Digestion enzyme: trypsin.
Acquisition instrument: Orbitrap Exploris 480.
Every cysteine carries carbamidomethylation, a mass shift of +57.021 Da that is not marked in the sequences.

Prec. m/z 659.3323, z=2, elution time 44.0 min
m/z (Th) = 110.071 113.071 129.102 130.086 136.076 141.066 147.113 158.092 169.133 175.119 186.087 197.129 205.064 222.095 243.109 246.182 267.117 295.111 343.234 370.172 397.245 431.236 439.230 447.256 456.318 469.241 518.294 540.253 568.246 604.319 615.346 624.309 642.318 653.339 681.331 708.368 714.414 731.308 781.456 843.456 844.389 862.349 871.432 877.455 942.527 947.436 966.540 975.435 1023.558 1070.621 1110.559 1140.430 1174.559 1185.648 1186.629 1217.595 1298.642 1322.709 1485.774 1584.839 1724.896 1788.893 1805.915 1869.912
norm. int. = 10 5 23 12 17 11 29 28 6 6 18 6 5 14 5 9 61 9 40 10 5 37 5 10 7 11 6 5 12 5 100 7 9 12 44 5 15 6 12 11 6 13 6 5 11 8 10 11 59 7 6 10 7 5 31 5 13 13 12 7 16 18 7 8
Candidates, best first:
* MYGGQSTHIPVK (near certain, 99%)
Explained intensity: 39%
Fragment ions: y1 = 147.113, y2 = 246.182, y3 = 343.234, y4 = 456.318, y7 = 781.456, y9 = 966.540, y10 = 1023.558, y11 = 1186.629, b2 = 295.111, b8 = 862.349, b9 = 975.435, y1-H2O = 129.102, y1-NH3 = 130.086, a2 = 267.117, a9 = 947.436, int(GGQ) = 243.109, int(STHI) = 439.230, imm H = 110.071, imm Y = 136.076